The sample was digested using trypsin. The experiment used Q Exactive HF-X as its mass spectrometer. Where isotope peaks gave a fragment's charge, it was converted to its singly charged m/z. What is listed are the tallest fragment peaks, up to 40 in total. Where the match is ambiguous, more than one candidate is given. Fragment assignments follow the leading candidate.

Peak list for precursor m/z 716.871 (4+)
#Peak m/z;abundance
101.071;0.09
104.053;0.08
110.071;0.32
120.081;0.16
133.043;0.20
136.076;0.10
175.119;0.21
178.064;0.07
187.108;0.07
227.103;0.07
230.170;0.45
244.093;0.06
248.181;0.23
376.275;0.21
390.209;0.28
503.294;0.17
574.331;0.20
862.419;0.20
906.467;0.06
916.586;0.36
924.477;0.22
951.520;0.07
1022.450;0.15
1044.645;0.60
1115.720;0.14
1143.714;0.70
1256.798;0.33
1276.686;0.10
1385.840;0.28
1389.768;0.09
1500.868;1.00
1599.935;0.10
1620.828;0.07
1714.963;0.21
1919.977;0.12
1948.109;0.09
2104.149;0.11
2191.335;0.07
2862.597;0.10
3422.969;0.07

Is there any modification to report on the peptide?
Yes. Present: a TMT 6/10/11-plex tag on the N-terminus, a TMT 6/10/11-plex tag on K1, carbamidomethylation on C13 and carbamidomethylation on C14.

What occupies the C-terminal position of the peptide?
R = arginine.

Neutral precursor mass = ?
Applying (m/z − 1.00728) × 4 yields 2863.455 Da.

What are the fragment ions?
b9: 1500.868
b6: 1143.714
b5: 1044.645
cleaved tag: 230.170
b4: 916.586
b7: 1256.798
y3: 390.209
b8: 1385.840
b11: 1714.963
y1: 175.119
y7: 862.419
C(cam) immonium: 133.043
y5: 574.331
y4: 503.294
y8: 1022.450
a6: 1115.720
b10: 1599.935
Q immonium: 101.071
int DQ: 244.093

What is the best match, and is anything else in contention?
[TMT6plex]-K[TMT6plex]TLDQVLEDVDQC[Carbamidomethyl]C[Carbamidomethyl]QALSQR 99%

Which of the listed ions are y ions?
y1, y3, y4, y5, y7 and y8.

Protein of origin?
Metaxin-2 (MTX2, O75431), residues 177 to 196.

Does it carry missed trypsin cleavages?
The chain stayed uncut after K1, which makes 1.

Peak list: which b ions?
b4, b5, b6, b7, b8, b9, b10 and b11.